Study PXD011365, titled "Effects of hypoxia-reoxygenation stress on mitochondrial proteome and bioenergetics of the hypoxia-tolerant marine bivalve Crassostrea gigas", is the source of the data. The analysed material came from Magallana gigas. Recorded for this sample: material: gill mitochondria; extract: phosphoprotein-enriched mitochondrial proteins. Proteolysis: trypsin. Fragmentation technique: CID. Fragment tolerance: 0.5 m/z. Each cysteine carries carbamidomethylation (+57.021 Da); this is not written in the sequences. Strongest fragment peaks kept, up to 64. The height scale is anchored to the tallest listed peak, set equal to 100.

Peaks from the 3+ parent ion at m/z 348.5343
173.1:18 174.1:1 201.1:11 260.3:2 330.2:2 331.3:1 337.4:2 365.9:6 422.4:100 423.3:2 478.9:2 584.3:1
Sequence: SLLGHFELK
Estimated confidence: confident
Mods: none
Monoisotopic mass: 1042.5811 Da
Share of listed intensity explained: 92%
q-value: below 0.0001
Stretches of unproven order: G4-K9
What each peak is:
mz,ion
173.1,a2
201.1,b2
365.9,y6²⁺
422.4,y7²⁺
478.9,y8²⁺